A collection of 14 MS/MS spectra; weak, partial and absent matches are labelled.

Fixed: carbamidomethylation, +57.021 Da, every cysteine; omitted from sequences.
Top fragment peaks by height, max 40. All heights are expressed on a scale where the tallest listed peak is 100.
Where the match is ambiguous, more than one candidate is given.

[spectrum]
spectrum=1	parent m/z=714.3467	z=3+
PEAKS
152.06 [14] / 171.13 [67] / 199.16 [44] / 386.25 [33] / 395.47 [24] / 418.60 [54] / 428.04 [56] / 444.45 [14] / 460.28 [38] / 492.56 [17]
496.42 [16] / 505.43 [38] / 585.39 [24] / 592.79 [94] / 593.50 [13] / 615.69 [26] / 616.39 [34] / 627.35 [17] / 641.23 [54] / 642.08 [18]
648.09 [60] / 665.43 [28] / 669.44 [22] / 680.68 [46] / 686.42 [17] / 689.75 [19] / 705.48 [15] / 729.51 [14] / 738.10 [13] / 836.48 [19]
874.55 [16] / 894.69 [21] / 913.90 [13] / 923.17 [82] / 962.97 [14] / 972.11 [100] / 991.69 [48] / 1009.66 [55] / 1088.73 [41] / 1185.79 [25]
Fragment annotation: no ion series assigned
Interpretation: unassigned

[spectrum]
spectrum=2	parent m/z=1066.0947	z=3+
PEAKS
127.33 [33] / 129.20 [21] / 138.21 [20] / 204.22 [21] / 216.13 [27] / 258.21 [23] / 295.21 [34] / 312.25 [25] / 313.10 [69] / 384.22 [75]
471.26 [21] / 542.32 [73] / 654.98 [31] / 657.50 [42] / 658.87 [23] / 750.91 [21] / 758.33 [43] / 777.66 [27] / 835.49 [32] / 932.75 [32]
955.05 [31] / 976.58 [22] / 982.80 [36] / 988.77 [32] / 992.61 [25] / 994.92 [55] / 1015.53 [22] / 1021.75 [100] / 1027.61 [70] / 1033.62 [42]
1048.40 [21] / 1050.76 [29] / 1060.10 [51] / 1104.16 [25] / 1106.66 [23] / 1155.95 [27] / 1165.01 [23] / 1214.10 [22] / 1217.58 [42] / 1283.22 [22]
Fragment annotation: no ion series assigned
Interpretation: no peptide assigned

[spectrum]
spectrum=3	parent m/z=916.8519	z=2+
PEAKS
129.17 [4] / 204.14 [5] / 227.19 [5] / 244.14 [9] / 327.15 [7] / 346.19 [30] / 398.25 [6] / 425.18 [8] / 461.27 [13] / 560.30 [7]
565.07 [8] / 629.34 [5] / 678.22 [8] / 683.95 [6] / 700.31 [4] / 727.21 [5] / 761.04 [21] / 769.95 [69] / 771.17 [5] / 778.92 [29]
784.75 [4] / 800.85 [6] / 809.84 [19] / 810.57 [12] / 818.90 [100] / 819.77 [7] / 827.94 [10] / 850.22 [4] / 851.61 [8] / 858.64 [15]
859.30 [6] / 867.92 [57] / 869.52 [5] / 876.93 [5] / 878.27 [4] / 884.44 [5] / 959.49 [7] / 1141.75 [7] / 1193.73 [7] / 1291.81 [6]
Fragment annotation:
867.92,precursor-H3PO4++
346.19,y3
461.27,y4
244.14,b2
425.18,b3
565.07,b5-H3PO4
678.22,b6-H3PO4
959.49,y10-H3PO4
327.15,b3-H3PO4
560.30,y5
398.25,b4-H3PO4
859.30,b7-H2O
629.34,y6-H3PO4
227.19,b2-NH3
727.21,y6
869.52,y8
700.31,y7-H3PO4
Interpretation: SRT(+79.97)AS(+79.97)LTSAAS(+79.97)VDGNR (likely); or S(+79.97)RTAS(+79.97)LTSAAS(+79.97)VDGNR (long shot); or SRT(+79.97)AS(+79.97)LTS(+79.97)AASVDGNR (long shot)
Too few site-determining ions to place the modification firmly.

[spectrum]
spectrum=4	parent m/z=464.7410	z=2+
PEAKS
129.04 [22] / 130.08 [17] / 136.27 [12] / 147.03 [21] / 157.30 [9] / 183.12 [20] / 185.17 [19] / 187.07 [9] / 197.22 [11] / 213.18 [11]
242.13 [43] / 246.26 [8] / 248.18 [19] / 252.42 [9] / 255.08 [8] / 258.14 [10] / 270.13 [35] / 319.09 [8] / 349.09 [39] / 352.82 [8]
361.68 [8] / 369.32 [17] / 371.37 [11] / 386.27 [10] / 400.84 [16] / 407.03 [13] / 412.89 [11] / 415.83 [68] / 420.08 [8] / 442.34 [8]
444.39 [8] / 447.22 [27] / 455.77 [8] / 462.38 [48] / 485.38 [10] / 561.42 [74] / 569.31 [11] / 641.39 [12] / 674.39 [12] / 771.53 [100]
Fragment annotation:
561.42,y5
415.83,precursor-H3PO4++
462.38,y4
349.09,y3
270.13,b3-H3PO4
129.04,y1-H2O
147.03,y1
248.18,y2
369.32,b4-H3PO4
674.39,y6
255.08,b2
455.77,precursor-H2O++
Interpretation: SS(+79.97)LVITTK (toss-up); or S(+79.97)SLVITTK (toss-up)
Too few site-determining ions to place the modification firmly.

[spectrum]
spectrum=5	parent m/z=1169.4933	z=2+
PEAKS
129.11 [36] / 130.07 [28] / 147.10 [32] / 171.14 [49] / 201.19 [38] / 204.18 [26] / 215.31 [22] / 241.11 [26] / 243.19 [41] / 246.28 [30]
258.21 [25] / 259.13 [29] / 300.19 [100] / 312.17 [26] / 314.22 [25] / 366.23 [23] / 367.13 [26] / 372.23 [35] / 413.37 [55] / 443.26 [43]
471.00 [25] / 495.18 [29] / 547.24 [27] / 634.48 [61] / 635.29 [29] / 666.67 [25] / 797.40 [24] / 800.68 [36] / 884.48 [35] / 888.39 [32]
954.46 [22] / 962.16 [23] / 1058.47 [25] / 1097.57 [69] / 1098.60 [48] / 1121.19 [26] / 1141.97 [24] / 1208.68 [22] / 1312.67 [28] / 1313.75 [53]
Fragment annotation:
300.19,b3
634.48,y5
413.37,b4
171.14,b2
129.11,y1-H2O
800.68,b7
884.48,y7
147.10,y1
246.28,y2
635.29,y5 isotope
1312.67,y12-H3PO4
547.24,y4
1058.47,y9
797.40,y6
954.46,y8-NH3 or y16-H2O++
Interpretation: VAELEEEQS(+79.97)QGSSSYSDWVK (toss-up); or VAELEEEQSQGS(+79.97)SSYSDWVK (long shot); or VAELEEEQSQGSS(+79.97)SYSDWVK (long shot)
Too few site-determining ions to place the modification firmly.

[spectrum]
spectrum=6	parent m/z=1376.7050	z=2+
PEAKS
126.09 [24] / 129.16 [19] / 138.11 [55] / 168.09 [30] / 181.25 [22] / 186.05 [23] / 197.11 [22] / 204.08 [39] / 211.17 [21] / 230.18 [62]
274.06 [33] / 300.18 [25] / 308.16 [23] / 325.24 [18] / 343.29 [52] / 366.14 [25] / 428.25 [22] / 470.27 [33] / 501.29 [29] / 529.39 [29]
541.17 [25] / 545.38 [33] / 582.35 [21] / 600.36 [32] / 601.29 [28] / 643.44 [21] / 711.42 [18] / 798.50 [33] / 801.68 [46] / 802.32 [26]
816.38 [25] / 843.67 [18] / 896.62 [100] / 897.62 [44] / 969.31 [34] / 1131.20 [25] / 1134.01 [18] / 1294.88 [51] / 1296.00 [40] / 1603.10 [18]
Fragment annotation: no ion series assigned
Interpretation: unknown

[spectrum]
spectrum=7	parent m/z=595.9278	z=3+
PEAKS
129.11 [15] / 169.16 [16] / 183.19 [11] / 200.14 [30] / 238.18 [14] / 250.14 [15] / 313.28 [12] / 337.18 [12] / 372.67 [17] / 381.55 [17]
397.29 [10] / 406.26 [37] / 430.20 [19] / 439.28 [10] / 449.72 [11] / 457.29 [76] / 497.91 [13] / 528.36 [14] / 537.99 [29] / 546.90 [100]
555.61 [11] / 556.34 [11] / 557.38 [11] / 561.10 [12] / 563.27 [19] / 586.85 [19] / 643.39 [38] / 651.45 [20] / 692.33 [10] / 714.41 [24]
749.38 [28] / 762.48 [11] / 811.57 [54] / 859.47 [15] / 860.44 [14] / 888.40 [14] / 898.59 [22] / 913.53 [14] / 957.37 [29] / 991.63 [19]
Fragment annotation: no ion series assigned
Interpretation: no peptide assigned

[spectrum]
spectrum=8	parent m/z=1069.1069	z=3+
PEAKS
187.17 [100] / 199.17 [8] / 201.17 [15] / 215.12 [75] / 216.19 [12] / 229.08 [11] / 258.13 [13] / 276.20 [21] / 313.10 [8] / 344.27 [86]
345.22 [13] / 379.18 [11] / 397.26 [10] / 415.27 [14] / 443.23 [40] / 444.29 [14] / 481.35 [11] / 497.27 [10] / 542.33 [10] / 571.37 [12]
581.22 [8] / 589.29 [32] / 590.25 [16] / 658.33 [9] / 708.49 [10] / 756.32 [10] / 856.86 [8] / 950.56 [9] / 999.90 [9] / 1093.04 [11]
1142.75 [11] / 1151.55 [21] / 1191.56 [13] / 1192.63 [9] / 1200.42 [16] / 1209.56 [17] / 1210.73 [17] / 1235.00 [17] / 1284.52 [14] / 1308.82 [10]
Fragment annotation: no ion series assigned
Interpretation: no peptide assigned

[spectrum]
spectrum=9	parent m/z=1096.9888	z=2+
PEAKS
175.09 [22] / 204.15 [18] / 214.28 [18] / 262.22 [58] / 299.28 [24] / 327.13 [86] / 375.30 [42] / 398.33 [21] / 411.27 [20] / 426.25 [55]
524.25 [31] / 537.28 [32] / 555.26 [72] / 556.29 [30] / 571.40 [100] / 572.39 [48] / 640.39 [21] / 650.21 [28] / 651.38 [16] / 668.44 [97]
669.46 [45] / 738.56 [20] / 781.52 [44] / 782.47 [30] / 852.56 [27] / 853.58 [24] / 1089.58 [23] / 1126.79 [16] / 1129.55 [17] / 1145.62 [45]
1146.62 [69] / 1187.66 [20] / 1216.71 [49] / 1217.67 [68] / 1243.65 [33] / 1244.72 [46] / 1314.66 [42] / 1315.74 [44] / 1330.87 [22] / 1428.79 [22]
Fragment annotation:
571.40,y5
668.44,b7-H3PO4
327.13,b4-H3PO4
555.26,b6-H3PO4
262.22,y2
426.25,b5-H3PO4
1216.71,y13-H3PO4
572.39,y5 isotope
1145.62,y12-H3PO4
669.46,b7-H3PO4 isotope
781.52,b8-H3PO4
1314.66,y13
375.30,y3
1243.65,y12
524.25,b5
556.29,b6-H3PO4 isotope
852.56,b9-H3PO4
175.09,y1
640.39,y6-H3PO4
738.56,y6
214.28,b3-H3PO4
1129.55,y10
Interpretation: S(+79.97)GSIVELIAGGGSSCS(+79.97)PVLSR (toss-up); or SGS(+79.97)IVELIAGGGSSCS(+79.97)PVLSR (toss-up)
Too few site-determining ions to place the modification firmly.

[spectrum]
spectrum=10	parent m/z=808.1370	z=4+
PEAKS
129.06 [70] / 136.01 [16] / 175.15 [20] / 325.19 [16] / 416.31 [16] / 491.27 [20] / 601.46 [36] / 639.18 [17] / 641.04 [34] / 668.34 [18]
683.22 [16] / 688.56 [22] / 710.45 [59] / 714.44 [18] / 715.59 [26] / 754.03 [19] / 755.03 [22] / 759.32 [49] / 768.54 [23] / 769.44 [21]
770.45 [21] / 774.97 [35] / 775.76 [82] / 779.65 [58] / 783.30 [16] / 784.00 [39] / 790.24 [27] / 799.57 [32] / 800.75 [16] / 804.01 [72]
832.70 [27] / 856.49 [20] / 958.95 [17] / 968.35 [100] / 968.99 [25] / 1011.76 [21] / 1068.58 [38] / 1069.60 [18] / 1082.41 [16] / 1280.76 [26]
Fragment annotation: no ion series assigned
Interpretation: no peptide assigned

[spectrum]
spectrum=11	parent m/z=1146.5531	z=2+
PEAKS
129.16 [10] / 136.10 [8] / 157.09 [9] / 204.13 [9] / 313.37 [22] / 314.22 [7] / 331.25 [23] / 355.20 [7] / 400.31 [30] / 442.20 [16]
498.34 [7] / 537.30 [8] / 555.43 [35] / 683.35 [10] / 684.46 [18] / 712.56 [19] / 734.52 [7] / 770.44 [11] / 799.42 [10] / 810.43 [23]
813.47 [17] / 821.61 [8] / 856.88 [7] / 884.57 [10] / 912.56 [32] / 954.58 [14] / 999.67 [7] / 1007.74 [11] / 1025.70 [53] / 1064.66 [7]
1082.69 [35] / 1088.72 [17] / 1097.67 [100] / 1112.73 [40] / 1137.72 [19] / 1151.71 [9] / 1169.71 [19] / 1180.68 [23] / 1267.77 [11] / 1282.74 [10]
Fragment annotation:
1097.67,precursor-H3PO4++
1025.70,b9
1112.73,b10
555.43,b5
1082.69,y11-H3PO4
912.56,b8
400.31,y4-H3PO4
1180.68,y11
810.43,y7
331.25,y3
313.37,y3-H2O
712.56,y7-H3PO4
1137.72,precursor-H2O++
1169.71,y12-H3PO4
684.46,b6
813.47,b7
442.20,b4
954.58,y9
1267.77,y12
1007.74,b9-H2O
129.16,y1-H2O
884.57,a8
1282.74,y13-H3PO4
799.42,y8-H3PO4
157.09,a2
537.30,b5-H2O
1064.66,b20-H2O++
498.34,y4
Interpretation: SPEKIEEVLSPEGSPSKS(+79.97)PSK (very likely)

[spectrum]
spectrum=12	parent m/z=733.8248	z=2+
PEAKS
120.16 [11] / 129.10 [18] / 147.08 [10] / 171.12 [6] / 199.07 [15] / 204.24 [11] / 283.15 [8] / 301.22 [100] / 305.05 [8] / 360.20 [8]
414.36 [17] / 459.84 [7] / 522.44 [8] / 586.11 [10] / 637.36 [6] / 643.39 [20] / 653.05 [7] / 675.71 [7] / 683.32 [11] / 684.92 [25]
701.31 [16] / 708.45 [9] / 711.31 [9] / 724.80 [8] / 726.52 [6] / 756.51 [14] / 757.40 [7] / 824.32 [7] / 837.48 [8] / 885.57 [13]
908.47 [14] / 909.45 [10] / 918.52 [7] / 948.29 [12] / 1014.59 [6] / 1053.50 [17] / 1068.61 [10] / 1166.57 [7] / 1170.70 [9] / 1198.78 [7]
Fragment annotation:
301.22,y3
684.92,precursor-H3PO4++
643.39,y7
129.10,y1-H2O
414.36,y4
1053.50,b10
199.07,b2
756.51,y8
885.57,y9
204.24,y2
683.32,a6
586.11,y12-H3PO4++
147.08,y1
1068.61,b11-H3PO4
1170.70,y12-H3PO4
711.31,b6
283.15,y3-H2O
724.80,precursor-H2O++
824.32,b7
757.40,y8 isotope
1166.57,b11
726.52,b7-H3PO4
171.12,a2
1014.59,y10
Interpretation: TPS(+79.97)SEELGGDIPGK (likely); or TPSS(+79.97)EELGGDIPGK (long shot)
Too few site-determining ions to place the modification firmly.

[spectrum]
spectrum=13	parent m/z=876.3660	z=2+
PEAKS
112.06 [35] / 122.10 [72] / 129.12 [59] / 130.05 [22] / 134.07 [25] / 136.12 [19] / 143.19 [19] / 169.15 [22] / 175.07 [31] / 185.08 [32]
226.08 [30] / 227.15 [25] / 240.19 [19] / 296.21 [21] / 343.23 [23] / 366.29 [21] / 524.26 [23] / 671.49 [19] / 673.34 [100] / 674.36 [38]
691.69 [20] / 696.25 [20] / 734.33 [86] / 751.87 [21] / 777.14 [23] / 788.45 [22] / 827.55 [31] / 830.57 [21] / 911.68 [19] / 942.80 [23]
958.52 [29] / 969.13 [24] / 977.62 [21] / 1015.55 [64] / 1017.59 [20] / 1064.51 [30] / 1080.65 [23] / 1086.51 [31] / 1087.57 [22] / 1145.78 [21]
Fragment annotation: no ion series assigned
Interpretation: unassigned

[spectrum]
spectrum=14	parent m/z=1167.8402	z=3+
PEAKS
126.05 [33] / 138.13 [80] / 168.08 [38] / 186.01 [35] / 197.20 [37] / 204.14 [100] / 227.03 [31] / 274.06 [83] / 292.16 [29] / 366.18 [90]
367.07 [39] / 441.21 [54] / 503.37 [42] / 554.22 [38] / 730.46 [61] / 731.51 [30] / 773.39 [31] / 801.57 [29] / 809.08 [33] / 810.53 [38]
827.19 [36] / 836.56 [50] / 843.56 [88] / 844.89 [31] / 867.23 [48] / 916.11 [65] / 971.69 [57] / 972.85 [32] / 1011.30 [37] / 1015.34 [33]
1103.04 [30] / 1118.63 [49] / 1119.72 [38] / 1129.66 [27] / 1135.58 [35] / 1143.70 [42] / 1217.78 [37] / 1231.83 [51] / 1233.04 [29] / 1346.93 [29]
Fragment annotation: no ion series assigned
Interpretation: none found

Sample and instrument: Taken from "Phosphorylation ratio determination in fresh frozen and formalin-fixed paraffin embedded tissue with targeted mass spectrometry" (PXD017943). Biological source: Homo sapiens. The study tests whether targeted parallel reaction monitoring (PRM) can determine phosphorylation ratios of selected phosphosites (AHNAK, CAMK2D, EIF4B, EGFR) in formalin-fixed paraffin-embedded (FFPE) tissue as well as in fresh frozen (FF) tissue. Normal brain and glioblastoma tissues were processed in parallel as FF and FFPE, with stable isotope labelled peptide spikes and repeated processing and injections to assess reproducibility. Tandem mass spectra were obtained on Orbitrap Fusion Lumos. MS2 resolution: low (0.5 m/z tolerance).